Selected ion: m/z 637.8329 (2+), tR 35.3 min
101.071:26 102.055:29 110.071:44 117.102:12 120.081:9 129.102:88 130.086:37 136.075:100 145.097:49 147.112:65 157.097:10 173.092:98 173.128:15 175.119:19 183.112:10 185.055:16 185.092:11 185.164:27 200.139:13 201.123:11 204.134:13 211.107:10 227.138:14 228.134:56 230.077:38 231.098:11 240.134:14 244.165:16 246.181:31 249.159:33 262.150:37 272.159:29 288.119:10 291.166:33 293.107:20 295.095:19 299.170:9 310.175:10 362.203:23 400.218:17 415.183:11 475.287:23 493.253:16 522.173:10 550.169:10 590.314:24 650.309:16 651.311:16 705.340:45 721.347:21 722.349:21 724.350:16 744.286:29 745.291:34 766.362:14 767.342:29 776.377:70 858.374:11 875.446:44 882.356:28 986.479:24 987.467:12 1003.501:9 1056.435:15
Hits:
1. TAVQVAN(+0.98)DLASGK	near certain
Calculated mass: 1273.6514 Da | Mass error: -0.1 ppm | Intensity explained: 46% | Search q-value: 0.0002 | Source protein: Trifunctional enzyme subunit alpha, mitochondrial (Mtpalpha, Q9V397) | Residues: 254-266 | Organism: Drosophila melanogaster | Precursor neutral mass: 1273.651 Da | Order not fixed by the main ion series: T1-A2
Peak annotations:
147.11 → y1
204.13 → y2
291.17 → y3
362.20 → y4
475.29 → y5
590.31 → y6
705.34 → y7
776.38 → y8
875.45 → y9
1003.50 → y10
173.09 → b2
272.16 → b3
400.22 → b4
129.10 → y1-H2O
130.09 → y1-NH3
986.48 → y10-NH3
493.25 → y10-H2O²⁺
145.10 → a2
244.17 → a3
299.17 → AVQ internal
415.18 → AN(+0.98)DL internal
101.07 → imm(Q)

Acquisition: Material from Drosophila melanogaster was analysed. Digestion protease: trypsin. Note that the data were acquired on Q Exactive with HCD fragmentation.